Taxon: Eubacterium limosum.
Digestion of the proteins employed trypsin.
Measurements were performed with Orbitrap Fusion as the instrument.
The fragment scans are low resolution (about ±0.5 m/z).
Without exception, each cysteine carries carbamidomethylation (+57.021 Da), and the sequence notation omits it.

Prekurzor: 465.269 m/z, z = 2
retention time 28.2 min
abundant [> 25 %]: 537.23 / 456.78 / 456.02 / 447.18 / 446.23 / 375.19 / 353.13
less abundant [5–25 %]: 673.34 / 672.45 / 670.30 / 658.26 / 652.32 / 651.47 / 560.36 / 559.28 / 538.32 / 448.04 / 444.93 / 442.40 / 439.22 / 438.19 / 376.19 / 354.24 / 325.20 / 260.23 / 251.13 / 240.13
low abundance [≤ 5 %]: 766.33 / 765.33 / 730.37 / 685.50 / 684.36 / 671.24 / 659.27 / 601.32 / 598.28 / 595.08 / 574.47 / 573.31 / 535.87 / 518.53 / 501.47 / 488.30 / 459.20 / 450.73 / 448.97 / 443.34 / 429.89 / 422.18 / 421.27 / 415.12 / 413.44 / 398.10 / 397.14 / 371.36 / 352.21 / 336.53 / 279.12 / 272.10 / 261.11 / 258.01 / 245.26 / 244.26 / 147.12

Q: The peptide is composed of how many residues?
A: Residues: 8.

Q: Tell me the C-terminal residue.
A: Lysine, symbol K.

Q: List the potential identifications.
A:
* EQLLADLK | 0.99

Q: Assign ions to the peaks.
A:
147.12	y1
240.13	b2-18
258.01	b2
260.23	y2
353.13	b3-18
354.24	b3-18+i
375.19	y3
376.19	y3+i
446.23	y4
447.18	y4+i
456.02	precursor-18^2
537.23	b5-18
538.32	b5-18+i
559.28	y5
560.36	y5+i
670.30	b6
671.24	b6+i
672.45	y6
765.33	b7-18

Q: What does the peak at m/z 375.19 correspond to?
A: m/z 375.19 is assigned as y3, that is, the last 3 residues (DLK), charge 1+.

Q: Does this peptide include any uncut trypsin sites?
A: No missed sites.

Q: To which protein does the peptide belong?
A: Aspartyl-tRNA amidotransferase (B2M23_12265, A0A0U3EDA4), residues 5 to 12.